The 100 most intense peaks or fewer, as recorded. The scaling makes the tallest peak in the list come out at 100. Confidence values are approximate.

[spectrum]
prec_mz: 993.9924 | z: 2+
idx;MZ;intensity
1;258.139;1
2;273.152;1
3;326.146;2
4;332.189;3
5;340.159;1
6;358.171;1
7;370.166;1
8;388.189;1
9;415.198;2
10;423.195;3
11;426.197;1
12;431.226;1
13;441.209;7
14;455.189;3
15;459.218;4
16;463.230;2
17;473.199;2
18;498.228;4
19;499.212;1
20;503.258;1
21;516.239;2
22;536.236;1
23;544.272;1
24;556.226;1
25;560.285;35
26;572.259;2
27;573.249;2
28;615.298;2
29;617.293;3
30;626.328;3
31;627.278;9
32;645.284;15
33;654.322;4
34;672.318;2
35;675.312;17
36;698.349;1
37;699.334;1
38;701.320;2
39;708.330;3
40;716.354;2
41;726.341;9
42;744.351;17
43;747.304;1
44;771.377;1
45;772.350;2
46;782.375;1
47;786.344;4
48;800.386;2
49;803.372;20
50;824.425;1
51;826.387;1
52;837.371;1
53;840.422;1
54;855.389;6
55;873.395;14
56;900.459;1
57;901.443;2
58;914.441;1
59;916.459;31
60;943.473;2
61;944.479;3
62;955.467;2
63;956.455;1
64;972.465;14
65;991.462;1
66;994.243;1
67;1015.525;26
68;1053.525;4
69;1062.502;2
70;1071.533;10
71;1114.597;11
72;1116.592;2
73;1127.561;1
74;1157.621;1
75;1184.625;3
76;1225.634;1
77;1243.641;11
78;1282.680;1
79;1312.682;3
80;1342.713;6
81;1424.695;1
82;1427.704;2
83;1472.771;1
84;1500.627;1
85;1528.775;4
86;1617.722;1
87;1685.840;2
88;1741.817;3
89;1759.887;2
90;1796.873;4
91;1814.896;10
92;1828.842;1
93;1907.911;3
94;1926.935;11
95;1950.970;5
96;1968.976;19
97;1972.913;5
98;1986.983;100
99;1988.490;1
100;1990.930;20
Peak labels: y3 +GQK 332.189, y4 +M 463.230, y5 +P 560.285, y6 +D 675.312, y7 +Q 803.372, y8 +I 916.459, y9 +V 1015.525, y10 +V 1114.597, y11 +E 1243.641, y12 +V 1342.713, y14 +GE 1528.775, y18 1814.896, y19++ +A 943.473, b5 358.171, b6 +T 459.218, b7 +G 516.239, b8 +E 645.284, b9 +V 744.351, b10 +E 873.395, b11 +V 972.465, b12 +V 1071.533, b13 +I 1184.625, b14 +Q 1312.682, b15 +D 1427.704, y7-NH3 786.344, y11-H2O 1225.634, y18-H2O 1796.873, b5-H2O 340.159, b6-H2O 441.209, b7-H2O 498.228, b8-H2O 627.278, b9-H2O 726.341, b10-H2O 855.389, b12-H2O 1053.525, a6 431.226, a8 617.293, a9 716.354, precursor 1986.983
Peptide call: TAGAGTGEVEVVIQDPMGQK [high, 99%]
Elemental formula: C83H139N23O31S | Error: -1.3 ppm | Share of listed intensity explained: 73% | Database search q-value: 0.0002 | Observed mass: 1985.970 Da | Order taken from the database: G3-G5, G18-K20

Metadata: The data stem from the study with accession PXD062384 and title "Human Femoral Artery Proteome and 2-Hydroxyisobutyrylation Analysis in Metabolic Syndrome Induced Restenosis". organism=Homo sapiens. Tissue ground in liquid nitrogen, lysed in Triton X-100 buffer with protease inhibitors, acetone precipitated, trypsin digested, reduced and alkylated, desalted on Strata X SPE; Khib peptide enrichment for the modification analysis; timsTOF Pro LC-MS/MS. Cleaved with trypsin. For these measurements the instrument was timsTOF Pro. Fragment peaks have been charge-reduced to 1+ wherever their charge could be determined.